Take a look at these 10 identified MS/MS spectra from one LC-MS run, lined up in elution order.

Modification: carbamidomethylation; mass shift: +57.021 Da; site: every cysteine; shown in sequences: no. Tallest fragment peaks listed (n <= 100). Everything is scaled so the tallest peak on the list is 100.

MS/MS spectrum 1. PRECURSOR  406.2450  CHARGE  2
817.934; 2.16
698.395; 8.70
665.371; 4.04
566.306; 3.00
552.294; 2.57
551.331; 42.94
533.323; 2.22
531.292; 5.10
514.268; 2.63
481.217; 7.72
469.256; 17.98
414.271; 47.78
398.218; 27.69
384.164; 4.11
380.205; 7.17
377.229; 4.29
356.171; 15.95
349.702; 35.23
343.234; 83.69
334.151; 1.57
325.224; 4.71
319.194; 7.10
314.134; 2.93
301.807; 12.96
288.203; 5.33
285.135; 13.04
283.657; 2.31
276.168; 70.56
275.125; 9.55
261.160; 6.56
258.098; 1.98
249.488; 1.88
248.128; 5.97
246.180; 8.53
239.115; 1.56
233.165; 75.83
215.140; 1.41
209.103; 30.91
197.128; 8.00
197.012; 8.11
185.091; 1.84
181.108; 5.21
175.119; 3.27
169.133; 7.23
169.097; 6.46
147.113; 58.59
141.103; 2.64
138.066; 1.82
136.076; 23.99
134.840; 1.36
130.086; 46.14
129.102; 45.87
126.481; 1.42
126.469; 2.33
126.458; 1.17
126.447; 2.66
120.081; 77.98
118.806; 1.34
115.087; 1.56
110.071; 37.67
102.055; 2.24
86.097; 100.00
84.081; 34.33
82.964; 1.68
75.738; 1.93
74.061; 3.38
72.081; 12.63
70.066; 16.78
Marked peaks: 70.066 is immonium P, 72.081 is immonium V, 84.081 is immonium K-NH3, 86.097 is immonium L/I, 110.071 is immonium H, 120.081 is immonium F, 129.102 is y1-H2O+, 130.086 is y1-NH3+, 141.103 is int AP-CO, 147.113 is y1+, 169.097 is int AP, 169.133 is int PV-CO, 181.108 is int HA-CO, 197.128 is int PV, 209.103 is int HA, 233.165 is a2+, 246.180 is y2+, 261.160 is b2+, 276.168 is y5++, 283.657 is b5++, 285.135 is int FH, 325.224 is y3-H2O+, 343.234 is y3+, 349.702 is y6++, 356.171 is int FHA, 380.205 is b3-H2O+, 398.218 is b3+, 414.271 is y4+, 469.256 is b4+, 551.331 is y5+, 566.306 is b5+, 665.371 is b6+, 698.395 is y6+
Interpretation: LFHAPVK [near certain]

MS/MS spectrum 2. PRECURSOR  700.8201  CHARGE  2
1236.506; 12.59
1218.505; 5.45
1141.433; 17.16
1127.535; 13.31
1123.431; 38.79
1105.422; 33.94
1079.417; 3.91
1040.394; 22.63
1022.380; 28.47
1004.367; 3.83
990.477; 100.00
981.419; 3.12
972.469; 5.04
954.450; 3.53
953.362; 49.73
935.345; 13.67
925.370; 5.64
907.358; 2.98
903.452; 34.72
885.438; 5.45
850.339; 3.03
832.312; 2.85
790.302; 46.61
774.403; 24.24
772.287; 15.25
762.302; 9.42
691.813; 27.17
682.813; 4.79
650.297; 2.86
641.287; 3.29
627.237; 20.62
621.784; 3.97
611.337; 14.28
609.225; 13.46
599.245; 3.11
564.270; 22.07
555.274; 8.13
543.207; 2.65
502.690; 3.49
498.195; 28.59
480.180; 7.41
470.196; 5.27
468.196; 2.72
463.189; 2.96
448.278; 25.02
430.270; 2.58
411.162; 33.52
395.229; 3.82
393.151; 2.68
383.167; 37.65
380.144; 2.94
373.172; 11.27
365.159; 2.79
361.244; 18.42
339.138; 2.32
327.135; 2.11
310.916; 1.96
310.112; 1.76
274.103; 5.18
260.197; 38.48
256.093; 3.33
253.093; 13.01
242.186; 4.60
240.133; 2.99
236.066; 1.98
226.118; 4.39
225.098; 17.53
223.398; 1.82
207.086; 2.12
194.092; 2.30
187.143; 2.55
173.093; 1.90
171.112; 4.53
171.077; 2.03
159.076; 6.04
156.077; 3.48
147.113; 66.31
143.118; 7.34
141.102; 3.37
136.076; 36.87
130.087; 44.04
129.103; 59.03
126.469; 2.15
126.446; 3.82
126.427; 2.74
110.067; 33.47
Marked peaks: 129.103 is y1-H2O+, 130.087 is y1-NH3+, 136.076 is immonium Y, 147.113 is y1+, 159.076 is b2+, 207.086 is int HS-H2O, 225.098 is int HS, 242.186 is y2-H2O+, 253.093 is int DH, 256.093 is b3-H2O+, 260.197 is y2+, 274.103 is b3+, 310.112 is int GDH, 327.135 is int YY, 361.244 is y3+, 380.144 is int SEY, 383.167 is a4+, 393.151 is b4-H2O+, 411.162 is b4+, 430.270 is y4-H2O+, 448.278 is y4+, 470.196 is a5+, 480.180 is b5-H2O+, 498.195 is b5+, 543.207 is int SEYY, 564.270 is y9++, 599.245 is a6+, 609.225 is b6-H2O+, 611.337 is y5+, 621.784 is y10++, 627.237 is b6+, 641.287 is y11-H2O++, 650.297 is y11++, 691.813 is precursor-H2O++, 762.302 is a7+, 772.287 is b7-H2O+, 774.403 is y6+, 790.302 is b7+, 885.438 is y7-H2O+, 903.452 is y7+, 925.370 is a8+, 935.345 is b8-H2O+, 953.362 is b8+, 972.469 is y8-H2O+, 990.477 is y8+, 1022.380 is b9-H2O+, 1040.394 is b9+, 1123.431 is b10-H2O+, 1127.535 is y9+, 1141.433 is b10+, 1236.506 is b11-H2O+
Interpretation: TGDHSEYYSTLK [near certain]

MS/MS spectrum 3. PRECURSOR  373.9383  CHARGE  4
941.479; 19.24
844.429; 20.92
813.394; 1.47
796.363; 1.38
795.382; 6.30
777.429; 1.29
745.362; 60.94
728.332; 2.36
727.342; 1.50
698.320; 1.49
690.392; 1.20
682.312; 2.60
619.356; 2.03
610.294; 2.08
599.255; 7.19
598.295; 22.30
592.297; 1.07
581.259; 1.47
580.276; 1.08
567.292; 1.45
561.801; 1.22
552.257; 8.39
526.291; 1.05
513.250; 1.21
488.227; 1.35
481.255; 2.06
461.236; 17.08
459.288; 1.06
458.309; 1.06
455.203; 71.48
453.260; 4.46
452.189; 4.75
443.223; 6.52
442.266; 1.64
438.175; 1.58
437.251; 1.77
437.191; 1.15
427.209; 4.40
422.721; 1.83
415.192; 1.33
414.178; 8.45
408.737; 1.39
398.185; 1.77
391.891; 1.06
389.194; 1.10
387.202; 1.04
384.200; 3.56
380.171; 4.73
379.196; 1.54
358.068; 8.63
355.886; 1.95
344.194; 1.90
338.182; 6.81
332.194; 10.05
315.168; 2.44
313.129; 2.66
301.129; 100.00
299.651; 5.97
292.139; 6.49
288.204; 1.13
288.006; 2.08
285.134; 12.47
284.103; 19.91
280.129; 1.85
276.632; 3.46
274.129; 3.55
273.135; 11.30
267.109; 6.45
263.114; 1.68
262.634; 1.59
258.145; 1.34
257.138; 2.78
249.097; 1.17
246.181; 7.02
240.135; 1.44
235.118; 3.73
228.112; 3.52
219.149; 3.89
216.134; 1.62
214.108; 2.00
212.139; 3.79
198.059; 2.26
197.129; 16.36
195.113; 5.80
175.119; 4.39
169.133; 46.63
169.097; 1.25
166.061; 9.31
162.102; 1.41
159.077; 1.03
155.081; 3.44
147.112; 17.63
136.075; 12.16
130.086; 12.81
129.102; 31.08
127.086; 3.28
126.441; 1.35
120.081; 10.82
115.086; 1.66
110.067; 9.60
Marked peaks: 120.081 is immonium F, 127.086 is int PG-CO, 129.102 is y1-H2O+, 130.086 is y1-NH3+, 136.075 is immonium Y, 147.112 is y1+, 155.081 is int PG, 169.133 is int PV-CO, 195.113 is int PP, 197.129 is int PV, 235.118 is int HP, 249.097 is int HE-H2O, 257.138 is int FH-CO, 258.145 is y2-NH3+, 267.109 is int HE, 273.135 is a2+, 276.632 is b5++, 285.134 is int FH, 292.139 is int HPG, 299.651 is y5++, 301.129 is b2+, 315.168 is y3-NH3+, 332.194 is y3+, 344.194 is int PVF, 380.171 is b3-H2O+, 384.200 is int VFH, 389.194 is int HPGP, 398.185 is b3+, 414.178 is int FHE, 422.721 is y7++, 427.209 is a4+, 437.191 is b4-H2O+, 443.223 is y4-H2O+, 452.189 is int HEGQ, 455.203 is b4+, 461.236 is y4+, 481.255 is int PVFH, 552.257 is b5+, 598.295 is y5+, 610.294 is int PVFHE, 728.332 is y6-NH3+, 745.362 is y6+, 844.429 is y7+, 941.479 is y8+
Interpretation: YHPGPPVFHEGQK [near certain]

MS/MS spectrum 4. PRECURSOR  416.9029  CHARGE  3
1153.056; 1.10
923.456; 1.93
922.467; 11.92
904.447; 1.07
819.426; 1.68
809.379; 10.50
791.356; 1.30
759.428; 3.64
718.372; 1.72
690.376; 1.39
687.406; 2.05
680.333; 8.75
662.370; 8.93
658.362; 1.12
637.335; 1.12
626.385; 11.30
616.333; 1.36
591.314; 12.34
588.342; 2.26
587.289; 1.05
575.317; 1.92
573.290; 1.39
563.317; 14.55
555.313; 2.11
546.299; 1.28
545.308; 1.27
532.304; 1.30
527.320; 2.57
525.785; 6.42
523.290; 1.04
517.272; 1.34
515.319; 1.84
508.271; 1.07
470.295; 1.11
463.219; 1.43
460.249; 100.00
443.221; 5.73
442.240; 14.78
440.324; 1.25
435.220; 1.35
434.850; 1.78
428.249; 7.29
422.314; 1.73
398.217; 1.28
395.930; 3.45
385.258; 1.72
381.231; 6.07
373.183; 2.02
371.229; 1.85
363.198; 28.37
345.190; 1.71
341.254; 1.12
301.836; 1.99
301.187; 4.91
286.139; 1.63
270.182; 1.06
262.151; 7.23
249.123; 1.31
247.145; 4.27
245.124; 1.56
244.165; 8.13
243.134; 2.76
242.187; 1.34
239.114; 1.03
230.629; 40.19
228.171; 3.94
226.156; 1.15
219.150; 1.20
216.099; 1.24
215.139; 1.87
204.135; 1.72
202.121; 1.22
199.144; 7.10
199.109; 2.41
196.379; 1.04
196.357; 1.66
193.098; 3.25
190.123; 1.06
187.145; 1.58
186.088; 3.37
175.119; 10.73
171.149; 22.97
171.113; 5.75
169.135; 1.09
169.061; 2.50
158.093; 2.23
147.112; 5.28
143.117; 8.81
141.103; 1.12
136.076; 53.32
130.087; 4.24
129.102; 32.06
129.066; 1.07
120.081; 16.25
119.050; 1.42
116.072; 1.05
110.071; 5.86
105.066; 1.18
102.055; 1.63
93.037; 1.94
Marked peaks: 102.055 is immonium E, 136.076 is immonium Y, 158.093 is y1-NH3+, 171.113 is int PT-CO, 171.149 is a2+, 175.119 is y1+, 199.109 is int PT, 199.144 is b2+, 215.139 is int LE-CO, 228.171 is int VK, 230.629 is y4++, 242.187 is int KL, 243.134 is int LE, 245.124 is y2-NH3+, 262.151 is y2+, 286.139 is int PTS, 341.254 is int VKL, 345.190 is y3-H2O+, 363.198 is y3+, 371.229 is int KLE, 422.314 is b4-H2O+, 428.249 is int KLEG, 440.324 is b4+, 442.240 is y4-H2O+, 443.221 is y4-NH3+, 460.249 is y4+, 463.219 is int LEGY, 470.295 is int VKLE, 517.272 is y9-NH3++, 525.785 is y9++, 575.317 is y10++, 626.385 is b6+, 680.333 is y6+, 809.379 is y7+, 904.447 is y8-H2O+, 922.467 is y8+
Interpretation: VVKLEGYPTSR [near certain]

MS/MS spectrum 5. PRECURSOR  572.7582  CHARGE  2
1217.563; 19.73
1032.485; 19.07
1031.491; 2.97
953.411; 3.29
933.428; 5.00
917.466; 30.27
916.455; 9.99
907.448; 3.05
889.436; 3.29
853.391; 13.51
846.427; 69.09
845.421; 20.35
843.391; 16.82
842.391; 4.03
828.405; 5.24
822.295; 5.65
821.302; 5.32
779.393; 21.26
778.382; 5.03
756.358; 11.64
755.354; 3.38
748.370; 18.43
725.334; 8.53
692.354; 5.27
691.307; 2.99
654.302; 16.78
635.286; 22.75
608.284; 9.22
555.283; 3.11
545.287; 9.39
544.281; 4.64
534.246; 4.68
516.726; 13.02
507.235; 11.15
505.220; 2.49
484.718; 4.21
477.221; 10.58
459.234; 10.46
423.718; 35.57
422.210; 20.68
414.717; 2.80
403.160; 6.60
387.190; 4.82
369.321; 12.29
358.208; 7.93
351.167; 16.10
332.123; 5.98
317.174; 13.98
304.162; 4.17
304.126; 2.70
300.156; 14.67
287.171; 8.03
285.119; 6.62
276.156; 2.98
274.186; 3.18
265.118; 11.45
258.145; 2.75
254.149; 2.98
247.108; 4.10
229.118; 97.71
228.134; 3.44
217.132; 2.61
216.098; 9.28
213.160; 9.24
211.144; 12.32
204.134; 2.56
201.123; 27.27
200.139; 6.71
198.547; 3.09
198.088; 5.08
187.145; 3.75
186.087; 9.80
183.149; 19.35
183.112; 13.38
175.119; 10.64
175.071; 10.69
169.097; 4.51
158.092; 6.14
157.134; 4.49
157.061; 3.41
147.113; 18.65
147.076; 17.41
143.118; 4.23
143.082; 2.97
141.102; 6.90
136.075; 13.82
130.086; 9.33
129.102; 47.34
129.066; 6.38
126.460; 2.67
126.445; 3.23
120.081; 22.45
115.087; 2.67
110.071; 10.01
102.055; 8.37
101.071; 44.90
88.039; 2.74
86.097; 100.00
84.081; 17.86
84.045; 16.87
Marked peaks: 84.045 is immonium Q-NH3, 84.081 is immonium K-NH3, 101.071 is immonium Q, 120.081 is immonium F, 129.102 is y1-H2O+, 130.086 is y1-NH3+, 147.076 is a2+, 147.113 is y1+, 157.061 is b2-H2O+, 175.071 is b2+, 285.119 is b3-H2O+, 287.171 is y3-CH4SO+, 351.167 is y3+, 358.208 is y4-CH4SO+, 422.210 is y4+, 477.221 is y8-NH3++, 608.284 is y5+, 755.354 is y6+, 778.382 is y7-CH4SO+, 842.391 is y7+, 953.411 is y8-NH3+
Interpretation: SSQSFWAGM(+15.99)K [very likely]
Probably mixed in: LDAPLTEEEK/2 at m/z 572.79, with 229.118 is b2+, 276.156 is y2+, 300.156 is b3+, 635.286 is y5+, 748.370 is y6+, 845.421 is y7+, 916.455 is y8+, 1031.491 is y9+

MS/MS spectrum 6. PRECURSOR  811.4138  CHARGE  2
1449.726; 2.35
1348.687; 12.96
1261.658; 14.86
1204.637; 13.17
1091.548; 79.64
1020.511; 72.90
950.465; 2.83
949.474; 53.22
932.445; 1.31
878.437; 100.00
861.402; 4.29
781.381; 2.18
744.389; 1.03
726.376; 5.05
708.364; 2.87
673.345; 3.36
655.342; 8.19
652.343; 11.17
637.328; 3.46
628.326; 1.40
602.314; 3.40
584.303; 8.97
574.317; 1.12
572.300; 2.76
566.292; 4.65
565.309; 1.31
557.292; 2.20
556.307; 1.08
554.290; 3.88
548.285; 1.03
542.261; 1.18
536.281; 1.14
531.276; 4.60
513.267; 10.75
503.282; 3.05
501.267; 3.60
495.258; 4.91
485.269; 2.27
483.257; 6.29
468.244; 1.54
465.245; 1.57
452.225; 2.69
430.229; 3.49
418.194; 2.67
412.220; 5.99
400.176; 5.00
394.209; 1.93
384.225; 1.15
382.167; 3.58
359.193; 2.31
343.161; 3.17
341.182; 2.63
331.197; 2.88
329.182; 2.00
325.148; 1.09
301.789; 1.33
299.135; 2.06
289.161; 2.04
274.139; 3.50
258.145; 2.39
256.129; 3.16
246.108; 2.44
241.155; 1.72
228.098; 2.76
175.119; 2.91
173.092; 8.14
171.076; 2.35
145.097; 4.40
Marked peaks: 145.097 is a2+, 173.092 is b2+, 175.119 is y1+, 228.098 is int TSG-H2O, 246.108 is int TSG, 256.129 is b3-H2O+, 258.145 is int SGL, 274.139 is b3+, 289.161 is y2+, 329.182 is int SGLA, 343.161 is b4-H2O+, 359.193 is int TSGL, 418.194 is b5+, 452.225 is y3+, 503.282 is a6+, 513.267 is b6-H2O+, 531.276 is b6+, 548.285 is y4-NH3+, 565.309 is y4+, 574.317 is a7+, 584.303 is b7-H2O+, 602.314 is b7+, 652.343 is y5+, 655.342 is b8-H2O+, 673.345 is b8+, 726.376 is b9-H2O+, 744.389 is b9+, 781.381 is y6+, 878.437 is y7+, 932.445 is y8-NH3+, 949.474 is y8+, 1020.511 is y9+, 1091.548 is y10+, 1204.637 is y11+, 1261.658 is y12+, 1348.687 is y13+, 1449.726 is y14+
Interpretation: TATSGLAAAPESLYNR [near certain]

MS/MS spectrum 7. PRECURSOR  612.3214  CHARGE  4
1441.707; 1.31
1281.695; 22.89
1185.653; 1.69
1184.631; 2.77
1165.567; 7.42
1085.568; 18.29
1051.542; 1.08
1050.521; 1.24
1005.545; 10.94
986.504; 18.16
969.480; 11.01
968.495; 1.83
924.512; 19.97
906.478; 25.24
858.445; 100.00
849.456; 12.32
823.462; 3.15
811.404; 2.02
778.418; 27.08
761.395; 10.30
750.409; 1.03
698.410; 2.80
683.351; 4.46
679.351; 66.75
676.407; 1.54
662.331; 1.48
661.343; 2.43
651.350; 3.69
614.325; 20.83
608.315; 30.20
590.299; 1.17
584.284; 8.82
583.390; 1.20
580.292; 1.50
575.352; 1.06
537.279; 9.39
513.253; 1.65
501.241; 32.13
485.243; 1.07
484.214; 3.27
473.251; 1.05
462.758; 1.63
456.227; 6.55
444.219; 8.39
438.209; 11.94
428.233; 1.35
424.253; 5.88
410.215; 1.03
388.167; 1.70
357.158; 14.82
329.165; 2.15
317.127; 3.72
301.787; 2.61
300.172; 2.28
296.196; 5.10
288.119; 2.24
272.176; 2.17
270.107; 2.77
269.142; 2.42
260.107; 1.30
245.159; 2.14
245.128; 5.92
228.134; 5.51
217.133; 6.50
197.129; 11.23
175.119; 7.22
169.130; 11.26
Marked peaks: 175.119 is y1+, 197.129 is int PV, 217.133 is int PF-CO, 228.134 is int VQ, 245.128 is int PF, 260.107 is int VC, 269.142 is b5++, 270.107 is int PGD, 296.196 is int PVV, 317.127 is int GVC, 357.158 is int VCP, 388.167 is int AGVC, 410.215 is a4+, 424.253 is int PVVQ, 438.209 is b4+, 444.219 is y4+, 456.227 is int VCPV, 484.214 is y5-NH3+, 485.243 is y9-NH3++, 501.241 is y5+, 537.279 is b5+, 590.299 is b6-H2O+, 608.315 is b6+, 614.325 is y6+, 661.343 is b7-H2O+, 662.331 is b7-NH3+, 679.351 is b7+, 761.395 is y7+, 778.418 is b8+, 849.456 is b9+, 858.445 is y8+, 906.478 is b10+, 968.495 is y9-H2O+, 969.480 is y9-NH3+, 986.504 is y9+, 1005.545 is b11+, 1085.568 is y10+, 1165.567 is b12+, 1184.631 is y11+, 1281.695 is y12+
Interpretation: HSNVVAAVAGVCPVVQPFIGPGDR [near certain]

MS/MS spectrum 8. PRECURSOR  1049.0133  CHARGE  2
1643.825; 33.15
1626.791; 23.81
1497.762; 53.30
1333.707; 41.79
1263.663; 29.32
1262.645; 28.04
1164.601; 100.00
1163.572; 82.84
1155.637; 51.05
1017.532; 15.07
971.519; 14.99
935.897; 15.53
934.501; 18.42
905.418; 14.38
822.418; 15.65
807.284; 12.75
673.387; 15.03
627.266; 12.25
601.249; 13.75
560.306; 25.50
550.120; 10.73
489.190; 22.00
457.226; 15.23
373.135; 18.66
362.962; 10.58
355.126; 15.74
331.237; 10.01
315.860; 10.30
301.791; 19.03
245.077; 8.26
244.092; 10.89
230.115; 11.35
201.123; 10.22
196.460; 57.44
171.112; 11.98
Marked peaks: 201.123 is a2+, 331.237 is y3+, 560.306 is y5+, 601.249 is b5+, 673.387 is y6+, 934.501 is y8+, 1333.707 is y12+
Interpretation: VEDQEYAVTQNFINDALK [very likely]

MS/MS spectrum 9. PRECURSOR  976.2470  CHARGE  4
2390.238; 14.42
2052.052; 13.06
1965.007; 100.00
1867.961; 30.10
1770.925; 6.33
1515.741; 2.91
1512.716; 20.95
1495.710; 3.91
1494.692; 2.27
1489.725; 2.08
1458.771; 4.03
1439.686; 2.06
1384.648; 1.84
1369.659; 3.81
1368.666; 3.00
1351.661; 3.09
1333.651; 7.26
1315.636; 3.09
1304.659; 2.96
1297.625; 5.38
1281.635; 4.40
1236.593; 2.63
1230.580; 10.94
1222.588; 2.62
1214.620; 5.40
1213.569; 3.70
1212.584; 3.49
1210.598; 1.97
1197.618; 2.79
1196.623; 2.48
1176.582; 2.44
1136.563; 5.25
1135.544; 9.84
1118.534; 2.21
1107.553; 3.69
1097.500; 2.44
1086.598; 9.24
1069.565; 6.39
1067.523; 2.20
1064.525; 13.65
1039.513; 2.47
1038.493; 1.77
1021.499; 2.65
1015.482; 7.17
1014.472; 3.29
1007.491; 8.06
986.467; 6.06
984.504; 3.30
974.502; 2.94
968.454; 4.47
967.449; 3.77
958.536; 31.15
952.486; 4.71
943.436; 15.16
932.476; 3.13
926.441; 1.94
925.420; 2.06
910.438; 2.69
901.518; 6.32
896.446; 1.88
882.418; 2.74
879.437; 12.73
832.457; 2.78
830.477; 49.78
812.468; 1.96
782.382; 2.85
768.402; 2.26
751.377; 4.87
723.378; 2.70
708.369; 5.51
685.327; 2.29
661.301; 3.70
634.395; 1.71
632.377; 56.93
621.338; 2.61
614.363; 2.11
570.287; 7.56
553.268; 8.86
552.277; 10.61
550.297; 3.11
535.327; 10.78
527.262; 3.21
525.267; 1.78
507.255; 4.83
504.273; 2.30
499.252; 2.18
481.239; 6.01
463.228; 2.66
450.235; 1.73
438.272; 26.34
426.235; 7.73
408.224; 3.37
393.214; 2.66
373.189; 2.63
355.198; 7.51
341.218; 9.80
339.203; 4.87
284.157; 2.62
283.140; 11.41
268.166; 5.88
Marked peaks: 268.166 is y5++, 283.140 is int PGQ, 339.203 is int PGIA, 341.218 is y3+, 355.198 is int PSVA, 373.189 is int PFQ, 393.214 is int PPPT, 426.235 is int PGIAS, 438.272 is y4+, 450.235 is int PPPTG, 481.239 is b5-H2O+, 499.252 is b5+, 507.255 is int PPPTGG, 527.262 is int PFPGQ, 535.327 is y5+, 550.297 is int PGQPGI, 552.277 is b6-H2O+, 553.268 is b6-NH3+, 570.287 is b6+, 632.377 is y6+, 661.301 is int PMTSPF, 812.468 is y8-H2O+, 830.477 is y8+, 901.518 is y9+, 958.536 is y10+, 968.454 is b10-H2O+, 974.502 is y20-NH3++, 986.467 is b10+, 1069.565 is y11-NH3+, 1086.598 is y11+, 1197.618 is y12-NH3+, 1212.584 is b12-H2O+, 1213.569 is b12-NH3+, 1230.580 is b12+, 1384.648 is b14+, 1458.771 is y14+, 1494.692 is b15-H2O+, 1512.716 is b15+, 1770.925 is y18+, 1867.961 is y19+, 1965.007 is y20+, 2052.052 is y21+, 2390.238 is y25+
Interpretation: NTPSVAPMTSPFPGQPGIASPPPTGGPFQQGAPTPPPPPK [very likely]

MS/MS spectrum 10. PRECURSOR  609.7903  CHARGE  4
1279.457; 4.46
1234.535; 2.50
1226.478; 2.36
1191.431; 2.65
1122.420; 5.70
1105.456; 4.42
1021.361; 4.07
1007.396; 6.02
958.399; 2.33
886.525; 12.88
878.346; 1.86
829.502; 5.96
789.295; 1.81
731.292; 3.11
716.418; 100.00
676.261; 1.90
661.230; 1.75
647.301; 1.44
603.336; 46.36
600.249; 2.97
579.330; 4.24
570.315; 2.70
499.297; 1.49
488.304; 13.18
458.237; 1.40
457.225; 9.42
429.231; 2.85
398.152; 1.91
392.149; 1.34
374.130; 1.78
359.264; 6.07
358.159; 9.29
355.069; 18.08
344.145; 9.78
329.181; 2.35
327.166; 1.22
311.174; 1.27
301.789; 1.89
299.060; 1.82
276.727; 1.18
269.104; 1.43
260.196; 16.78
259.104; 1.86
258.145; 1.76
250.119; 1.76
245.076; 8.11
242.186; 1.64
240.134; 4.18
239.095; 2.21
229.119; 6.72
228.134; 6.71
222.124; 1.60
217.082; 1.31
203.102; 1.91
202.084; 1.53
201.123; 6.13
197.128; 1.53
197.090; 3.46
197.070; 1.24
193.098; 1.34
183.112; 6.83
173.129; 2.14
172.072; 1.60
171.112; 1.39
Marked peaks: 171.112 is int GL, 172.072 is int NG, 173.129 is int VT-CO, 183.112 is int VT-H2O, 201.123 is int VT, 202.084 is int SN, 203.102 is int TT, 217.082 is int ED-CO, 228.134 is b3+, 229.119 is int LD, 240.134 is int GVT-H2O, 242.186 is y2-H2O+, 245.076 is int ED, 258.145 is int GVT, 259.104 is int SNG, 260.196 is y2+, 269.104 is int HM, 311.174 is b4-H2O+, 329.181 is b4+, 344.145 is int DEV, 358.159 is int LDE, 359.264 is y3+, 374.130 is int DSNG, 398.152 is int MEH, 457.225 is int LDEV, 488.304 is y4+, 603.336 is y5+, 716.418 is y6+, 829.502 is y7+, 886.525 is y8+, 958.399 is b9+, 1234.535 is b11+
Interpretation: AGVTTMEHMFEDSNGLLDEVLK [near certain]

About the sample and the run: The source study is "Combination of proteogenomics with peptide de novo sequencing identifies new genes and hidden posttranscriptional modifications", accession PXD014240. Taxon: Sordaria macrospora. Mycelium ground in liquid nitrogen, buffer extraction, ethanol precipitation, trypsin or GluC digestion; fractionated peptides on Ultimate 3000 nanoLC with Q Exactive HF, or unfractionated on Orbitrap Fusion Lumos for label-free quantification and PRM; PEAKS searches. Protease used: trypsin.